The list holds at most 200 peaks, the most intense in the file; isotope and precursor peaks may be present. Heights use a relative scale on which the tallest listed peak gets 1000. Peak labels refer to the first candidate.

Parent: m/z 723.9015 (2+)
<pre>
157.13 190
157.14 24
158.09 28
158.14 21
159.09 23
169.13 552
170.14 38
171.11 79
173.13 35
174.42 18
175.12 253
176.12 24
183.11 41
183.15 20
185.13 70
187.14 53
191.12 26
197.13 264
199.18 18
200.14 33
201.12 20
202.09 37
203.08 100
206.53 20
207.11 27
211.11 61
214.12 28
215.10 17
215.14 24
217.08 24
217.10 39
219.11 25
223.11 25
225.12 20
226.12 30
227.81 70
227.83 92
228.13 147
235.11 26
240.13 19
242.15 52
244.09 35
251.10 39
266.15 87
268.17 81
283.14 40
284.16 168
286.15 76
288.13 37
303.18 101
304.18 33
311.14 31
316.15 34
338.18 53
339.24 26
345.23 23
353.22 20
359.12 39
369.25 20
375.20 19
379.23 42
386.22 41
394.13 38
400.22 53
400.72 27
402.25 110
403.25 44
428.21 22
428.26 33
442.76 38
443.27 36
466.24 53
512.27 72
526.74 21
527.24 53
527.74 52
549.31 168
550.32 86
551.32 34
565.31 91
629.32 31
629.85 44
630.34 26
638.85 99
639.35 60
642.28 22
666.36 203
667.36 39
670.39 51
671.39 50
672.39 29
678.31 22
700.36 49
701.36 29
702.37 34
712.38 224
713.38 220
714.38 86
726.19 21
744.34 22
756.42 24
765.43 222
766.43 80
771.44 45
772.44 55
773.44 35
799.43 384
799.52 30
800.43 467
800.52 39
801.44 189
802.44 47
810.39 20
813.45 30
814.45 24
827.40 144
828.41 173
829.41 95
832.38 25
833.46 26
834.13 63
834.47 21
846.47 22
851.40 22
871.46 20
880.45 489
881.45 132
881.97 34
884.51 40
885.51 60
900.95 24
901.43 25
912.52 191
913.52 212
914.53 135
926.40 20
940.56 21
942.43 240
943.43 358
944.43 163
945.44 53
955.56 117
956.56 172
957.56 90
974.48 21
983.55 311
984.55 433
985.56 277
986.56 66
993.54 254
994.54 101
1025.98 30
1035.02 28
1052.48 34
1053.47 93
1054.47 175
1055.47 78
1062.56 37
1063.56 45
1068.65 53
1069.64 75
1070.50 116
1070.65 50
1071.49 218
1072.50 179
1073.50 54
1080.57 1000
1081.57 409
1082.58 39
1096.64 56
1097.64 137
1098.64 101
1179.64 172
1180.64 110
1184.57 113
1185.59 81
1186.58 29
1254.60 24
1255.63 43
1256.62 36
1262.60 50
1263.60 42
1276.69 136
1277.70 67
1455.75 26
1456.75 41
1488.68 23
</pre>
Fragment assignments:
| m/z | ion |
|---|---|
| 158.09 | y1-NH3 |
| 171.11 | b2 |
| 175.12 | y1 |
| 176.12 | y1 13C |
| 266.15 | int PVS-H2O |
| 268.17 | b3 |
| 284.16 | int PVS |
| 316.15 | int SID |
| 338.18 | y2 |
| 466.24 | y3 |
| 512.27 | int PVSID |
| 565.31 | y4 |
| 629.85 | y11-H2O^2 |
| 630.34 | y11-NH3^2 |
| 638.85 | y11^2 |
| 639.35 | y11^2 13C |
| 666.36 | y5 |
| 667.36 | y5 13C |
| 765.43 | y6 |
| 766.43 | y6 13C |
| 880.45 | y7 |
| 881.45 | y7 13C |
| 993.54 | y8 |
| 994.54 | y8 13C |
| 1062.56 | y9-H2O |
| 1063.56 | y9-H2O 13C |
| 1080.57 | y9 |
| 1081.57 | y9 13C |
| 1082.58 | y9 13C2 |
| 1179.64 | y10 |
| 1180.64 | y10 13C |
| 1276.69 | y11 |
| 1277.70 | y11 13C |
Assignment: GLPVSIDVTVQYR
Est. probability: 0.99
Other contenders: nothing close
Calculated mass: 1445.7878 Da
Backbone bonds with an ion: 11 of 12
Stretches of unproven order: G1-L2

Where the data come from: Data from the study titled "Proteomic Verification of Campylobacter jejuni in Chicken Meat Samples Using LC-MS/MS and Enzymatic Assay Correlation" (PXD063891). The sample was sourced from Campylobacter jejuni. Digestion protease: trypsin. These spectra were measured on Orbitrap Exploris 240.